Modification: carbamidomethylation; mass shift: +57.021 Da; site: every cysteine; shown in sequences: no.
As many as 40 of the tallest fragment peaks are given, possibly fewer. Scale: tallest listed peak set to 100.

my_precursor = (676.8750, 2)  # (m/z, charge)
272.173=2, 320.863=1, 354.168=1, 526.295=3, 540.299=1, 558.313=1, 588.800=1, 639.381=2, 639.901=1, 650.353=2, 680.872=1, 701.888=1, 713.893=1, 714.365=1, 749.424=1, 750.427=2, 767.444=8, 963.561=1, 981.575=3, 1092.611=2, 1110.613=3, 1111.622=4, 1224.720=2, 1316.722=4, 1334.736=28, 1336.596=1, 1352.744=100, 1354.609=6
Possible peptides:
1. ELEK(+86.04)QIEHLK	0.85
2. ELEDKVIELHK	0.05
Chemical formula: C60H101N15O20; Error: +0.5 ppm; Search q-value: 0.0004; Protein: Microtubule-actin cross-linking factor 1, isoforms 1/2/3/4 (Macf1, Q9QXZ0); Taxon: Mus musculus; Stretches of unproven order: E1-L2, E7-K10
Ions assigned for the leading candidate: y(4) = 526.295, y(5) = 639.381, y(6) = 767.444, y(7) = 981.575, y(8) = 1110.613, b(5) = 714.365, y(6)-H2O = 749.424, y(7)-H2O = 963.561, y(8)-H2O = 1092.611, b(3)-H2O = 354.168, p = 1352.744, y(8) isotope = 1111.622

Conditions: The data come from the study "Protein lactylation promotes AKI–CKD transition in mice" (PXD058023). This sample is of Mus musculus origin. Conditions of this sample: material: kidney. Digestion of the proteins employed trypsin. Tandem mass spectra were obtained on timsTOF Pro. Note that fragments of known charge are reported as if singly charged.